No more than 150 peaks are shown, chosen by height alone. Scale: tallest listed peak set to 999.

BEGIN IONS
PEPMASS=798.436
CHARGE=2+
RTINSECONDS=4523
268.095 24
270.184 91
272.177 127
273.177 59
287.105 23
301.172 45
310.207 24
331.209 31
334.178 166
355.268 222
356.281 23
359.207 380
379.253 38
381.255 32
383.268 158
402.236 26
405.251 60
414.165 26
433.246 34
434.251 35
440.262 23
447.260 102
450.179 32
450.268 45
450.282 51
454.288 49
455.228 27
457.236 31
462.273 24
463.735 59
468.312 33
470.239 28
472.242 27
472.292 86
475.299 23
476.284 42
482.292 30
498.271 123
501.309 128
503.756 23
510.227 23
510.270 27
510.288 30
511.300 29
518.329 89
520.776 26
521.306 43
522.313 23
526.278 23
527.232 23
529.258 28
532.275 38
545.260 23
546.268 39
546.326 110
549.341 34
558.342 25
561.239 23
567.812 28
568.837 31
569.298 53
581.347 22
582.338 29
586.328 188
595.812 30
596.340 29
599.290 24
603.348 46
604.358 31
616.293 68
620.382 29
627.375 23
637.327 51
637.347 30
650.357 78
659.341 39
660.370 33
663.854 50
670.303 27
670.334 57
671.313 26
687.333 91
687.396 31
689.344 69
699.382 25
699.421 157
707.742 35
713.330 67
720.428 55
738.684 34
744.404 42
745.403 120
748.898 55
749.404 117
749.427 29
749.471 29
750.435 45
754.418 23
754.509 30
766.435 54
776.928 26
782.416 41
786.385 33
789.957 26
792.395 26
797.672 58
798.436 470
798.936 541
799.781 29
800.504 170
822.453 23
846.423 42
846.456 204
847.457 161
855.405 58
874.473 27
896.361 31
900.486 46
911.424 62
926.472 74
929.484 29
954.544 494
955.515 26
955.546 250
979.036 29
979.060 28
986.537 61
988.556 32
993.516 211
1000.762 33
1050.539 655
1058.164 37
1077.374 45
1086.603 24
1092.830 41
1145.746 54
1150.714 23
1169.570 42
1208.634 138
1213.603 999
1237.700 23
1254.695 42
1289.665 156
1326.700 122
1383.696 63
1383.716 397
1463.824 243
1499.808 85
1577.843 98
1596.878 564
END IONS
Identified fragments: y2 +PR (272.177), y3 +S (359.207), y4 +L (472.292), y5 +N (586.328), y6 +L (699.421), y7 +M[+15.9949] (846.456), y8 +F (993.516), y9 +G (1050.539), y10 +Y (1213.603), y11 +L (1326.700), y11++ (663.854), y12 +G (1383.716), y13++ +L (748.898), b3 +VLG (270.184), b4 +L (383.268), b5 +Y (546.326), b6 +G (603.348), b7 +F (750.435), y4-H2O (454.288), y5-NH3 (569.298), p-CH4SO++ (766.435), p++ (798.436), internal GLY (334.178), internal LGLY (447.260), p++ isotope (798.936), y7 isotope (847.457)
Putative IDs:
1. VLGLYGFM[+15.9949]LNLSPR: almost certain
Formula: C74H118N18O19S
Calculated monoisotopic mass: 1594.8541 Da
Intensity explained: 45%
Order not fixed by the main ion series: P13-R14

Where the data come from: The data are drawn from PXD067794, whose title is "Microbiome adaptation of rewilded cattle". The sample under study is from Bos taurus. Sample conditions: material: feces; setting: rewilded free-ranging herd, forest and coastal foraging; extract: microbial cell protein, in-gel tryptic digest. Digestion of the proteins employed trypsin. Note that the instrument was timsTOF Pro.